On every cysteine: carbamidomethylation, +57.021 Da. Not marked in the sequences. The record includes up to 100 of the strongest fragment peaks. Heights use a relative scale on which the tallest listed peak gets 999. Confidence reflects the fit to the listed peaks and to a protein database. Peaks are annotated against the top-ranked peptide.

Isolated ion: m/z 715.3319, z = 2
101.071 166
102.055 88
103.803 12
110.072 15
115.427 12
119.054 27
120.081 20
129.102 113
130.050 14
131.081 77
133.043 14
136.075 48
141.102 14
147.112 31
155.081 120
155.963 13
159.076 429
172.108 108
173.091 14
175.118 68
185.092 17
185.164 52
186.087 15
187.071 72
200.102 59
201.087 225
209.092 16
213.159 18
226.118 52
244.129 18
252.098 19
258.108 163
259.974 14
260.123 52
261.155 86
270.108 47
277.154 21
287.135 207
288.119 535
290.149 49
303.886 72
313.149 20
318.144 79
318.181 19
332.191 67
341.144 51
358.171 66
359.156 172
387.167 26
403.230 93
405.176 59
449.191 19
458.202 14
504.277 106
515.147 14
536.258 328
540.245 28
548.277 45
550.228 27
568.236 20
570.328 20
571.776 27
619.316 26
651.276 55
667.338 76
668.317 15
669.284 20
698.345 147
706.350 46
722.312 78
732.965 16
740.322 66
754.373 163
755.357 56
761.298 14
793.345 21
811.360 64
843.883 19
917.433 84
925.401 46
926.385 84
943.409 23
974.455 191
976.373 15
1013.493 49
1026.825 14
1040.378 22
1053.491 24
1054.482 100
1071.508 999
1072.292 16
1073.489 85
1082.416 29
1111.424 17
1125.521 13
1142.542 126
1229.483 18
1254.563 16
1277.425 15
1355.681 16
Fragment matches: y1 +K 147.11, y2 +N 261.16, y3 +A 332.19, y4 +A 403.23, y5 +T 504.28, y6 +Y 667.34, y7 +S 754.37, y8 +Y 917.43, y9 +G 974.46, y10 +P 1071.51, y10^2 536.26, y11 +A 1142.54, y11^2 571.78, b2 +TG 159.08, b3 +Q[Deamidated] 288.12, b4 +A 359.16, b9 926.39, y1-H2O 129.10, y2-NH3 244.13, y10-H2O 1053.49, y10-NH3 1054.48, y11-NH3 1125.52, y12-NH3 1254.56, b3-H2O 270.11, b4-H2O 341.14, a2 131.08, a3 260.12, int. PG 155.08, int. TA 173.09, int. AN 186.09, int. GQ[Deamidated] 187.07, int. Q[Deamidated]A 201.09, int. APG 226.12, int. GQ[Deamidated]A 258.11, int. PGY 318.14, int. TAAN 358.17, int. PGYS 405.18, int. PGYSY 568.24, int. PGYSYT 669.28, immonium Y 136.08
Top candidate: TGQ[Deamidated]APGYSYTAANK
ID confidence: 0.99
Modified residues: deamidation on Q3; Elemental formula: C62H92N16O23; Calculated mass: 1428.6521 Da; Mass error: -2.0 ppm; Backbone bonds with an ion: 12 of 13; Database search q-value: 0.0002; Source protein: Cytochrome c (CYCS, P99999); Protein positions: 41-54; Species: Homo sapiens; Order taken from the database: T1-G2

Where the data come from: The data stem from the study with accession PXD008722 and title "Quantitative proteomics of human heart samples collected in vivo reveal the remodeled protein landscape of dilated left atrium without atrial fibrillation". Organism of origin: Homo sapiens. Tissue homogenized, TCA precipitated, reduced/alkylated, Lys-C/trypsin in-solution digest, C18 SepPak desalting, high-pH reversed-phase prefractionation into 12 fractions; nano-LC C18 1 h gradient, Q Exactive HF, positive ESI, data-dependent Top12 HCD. Protease: trypsin. The technique used to fragment the peptides was HCD.